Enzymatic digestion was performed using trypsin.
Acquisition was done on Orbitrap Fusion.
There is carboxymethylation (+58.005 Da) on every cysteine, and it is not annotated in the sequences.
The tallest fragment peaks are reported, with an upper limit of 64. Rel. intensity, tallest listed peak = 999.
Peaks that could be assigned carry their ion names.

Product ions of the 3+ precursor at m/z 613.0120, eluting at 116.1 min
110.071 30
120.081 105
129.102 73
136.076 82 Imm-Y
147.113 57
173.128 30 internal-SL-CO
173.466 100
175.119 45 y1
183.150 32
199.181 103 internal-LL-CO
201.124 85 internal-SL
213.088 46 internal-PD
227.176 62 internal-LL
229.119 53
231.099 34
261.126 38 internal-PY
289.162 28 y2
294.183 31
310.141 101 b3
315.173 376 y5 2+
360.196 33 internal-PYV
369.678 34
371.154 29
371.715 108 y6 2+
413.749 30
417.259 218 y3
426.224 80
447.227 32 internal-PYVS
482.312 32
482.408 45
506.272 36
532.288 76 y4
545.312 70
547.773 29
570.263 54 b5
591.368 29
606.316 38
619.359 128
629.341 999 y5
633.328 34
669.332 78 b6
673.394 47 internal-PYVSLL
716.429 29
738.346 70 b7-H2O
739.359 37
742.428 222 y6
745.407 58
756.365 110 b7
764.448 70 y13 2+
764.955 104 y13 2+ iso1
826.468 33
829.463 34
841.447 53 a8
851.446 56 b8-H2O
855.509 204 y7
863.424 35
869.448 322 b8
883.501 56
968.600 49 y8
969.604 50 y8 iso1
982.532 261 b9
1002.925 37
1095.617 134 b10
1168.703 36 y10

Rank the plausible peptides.
PPDPYVSLLLLPDKNR
Reliability: 99%